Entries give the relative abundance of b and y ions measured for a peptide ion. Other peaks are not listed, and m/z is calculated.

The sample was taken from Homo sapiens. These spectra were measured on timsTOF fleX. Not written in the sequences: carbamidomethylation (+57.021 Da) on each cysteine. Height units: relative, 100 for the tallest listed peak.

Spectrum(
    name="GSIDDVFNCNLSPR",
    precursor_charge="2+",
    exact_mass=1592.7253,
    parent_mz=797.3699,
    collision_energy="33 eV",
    masses=np.array([359.204, 587.267, 746.361, 1122.452, 586.331, 1007.473, 860.404, 488.199, 848.378]),
    heights=np.array([100, 96, 88, 85, 58, 55, 52, 37, 32]),
    assignment=["y3+", "b6+", "y6+", "b10+", "y5+", "y8+", "y7+", "b5+", "b8+"]
)

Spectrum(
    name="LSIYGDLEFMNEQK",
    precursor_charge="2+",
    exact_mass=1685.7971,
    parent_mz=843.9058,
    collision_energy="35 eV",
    masses=np.array([1210.541, 477.271, 404.214, 1038.514, 314.207, 1373.604, 649.297, 762.403, 796.366, 518.257, 925.408, 891.446, 1038.492, 1153.519, 649.319]),
    heights=np.array([100, 97, 59, 58, 57, 56, 48, 38, 35, 29, 27, 24, 23, 19, 9]),
    assignment=["y10+", "b4+", "y3+", "b9+", "b3+", "y11+", "y5+", "b7+", "y6+", "y4+", "y7+", "b8+", "y8+", "y9+", "b6+"]
)

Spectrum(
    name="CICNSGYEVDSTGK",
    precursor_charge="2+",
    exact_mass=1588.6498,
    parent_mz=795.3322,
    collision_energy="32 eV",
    masses=np.array([507.241, 1316.542, 606.309, 548.196, 1156.512, 635.228, 274.122, 735.352, 434.153, 984.355, 305.182, 898.415, 855.312, 1083.423, 955.437, 1042.469, 1285.482, 1386.530, 392.214, 1198.450, 692.249]),
    heights=np.array([100, 73, 65, 61, 61, 49, 42, 41, 38, 38, 37, 37, 36, 36, 34, 29, 29, 25, 14, 12, 6]),
    assignment=["y5+", "y12+", "y6+", "b4+", "y11+", "b5+", "b2+", "y7+", "b3+", "b8+", "y3+", "y8+", "b7+", "b9+", "y9+", "y10+", "b11+", "b12+", "y4+", "b10+", "b6+"]
)

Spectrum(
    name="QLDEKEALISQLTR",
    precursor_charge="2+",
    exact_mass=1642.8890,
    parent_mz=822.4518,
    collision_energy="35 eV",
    masses=np.array([389.251, 717.425, 604.341, 901.547, 486.219, 927.478, 1402.754, 814.394, 357.177, 1030.589, 1040.562, 1255.653, 743.357]),
    heights=np.array([100, 95, 91, 78, 73, 67, 64, 49, 45, 44, 22, 20, 18]),
    assignment=["y3+", "y6+", "y5+", "y8+", "b4+", "b8+", "y12+", "b7+", "b3+", "y9+", "b9+", "b11+", "b6+"]
)

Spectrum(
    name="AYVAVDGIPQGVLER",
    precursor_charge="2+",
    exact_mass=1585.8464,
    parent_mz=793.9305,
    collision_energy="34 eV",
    masses=np.array([798.447, 789.414, 504.282, 405.213, 1083.579, 1182.648, 619.309, 968.552, 304.162, 334.176, 573.336, 911.531, 676.330, 1412.742, 417.246, 235.108, 1253.685, 1170.615, 701.394, 1352.753]),
    heights=np.array([100, 67, 33, 31, 29, 27, 23, 23, 22, 22, 17, 16, 15, 15, 14, 13, 10, 8, 2, 2]),
    assignment=["y7+", "b8+", "b5+", "b4+", "y10+", "y11+", "b6+", "y9+", "y2+", "b3+", "y5+", "y8+", "b7+", "b14+", "y3+", "b2+", "y12+", "b12+", "y6+", "y13+"]
)

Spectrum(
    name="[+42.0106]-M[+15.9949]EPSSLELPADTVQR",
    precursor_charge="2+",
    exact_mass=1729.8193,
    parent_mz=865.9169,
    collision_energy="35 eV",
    masses=np.array([786.410, 832.339, 618.321, 703.297, 945.423, 689.358, 590.213, 899.495, 503.181, 1228.540, 319.096, 1028.537, 1141.621, 1541.781, 1412.738, 416.149, 1228.653, 503.294]),
    heights=np.array([100, 64, 60, 60, 60, 59, 48, 47, 43, 39, 35, 33, 26, 26, 22, 17, 15, 10]),
    assignment=["y7+", "b7+", "y5+", "b6+", "b8+", "y6+", "b5+", "y8+", "b4+", "b11+", "b2+", "y9+", "y10+", "y14+", "y13+", "b3+", "y11+", "y4+"]
)

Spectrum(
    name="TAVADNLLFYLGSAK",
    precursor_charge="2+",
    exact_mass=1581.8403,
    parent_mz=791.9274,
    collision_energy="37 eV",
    masses=np.array([785.419, 898.503, 638.351, 685.352, 362.203, 343.198, 458.225, 1311.694, 1410.763, 1240.657, 1125.630, 1011.587, 945.504, 475.287]),
    heights=np.array([100, 95, 78, 71, 70, 65, 65, 64, 59, 51, 40, 23, 14, 11]),
    assignment=["y7+", "y8+", "y6+", "b7+", "y4+", "b4+", "b5+", "y12+", "y13+", "y11+", "y10+", "y9+", "b9+", "y5+"]
)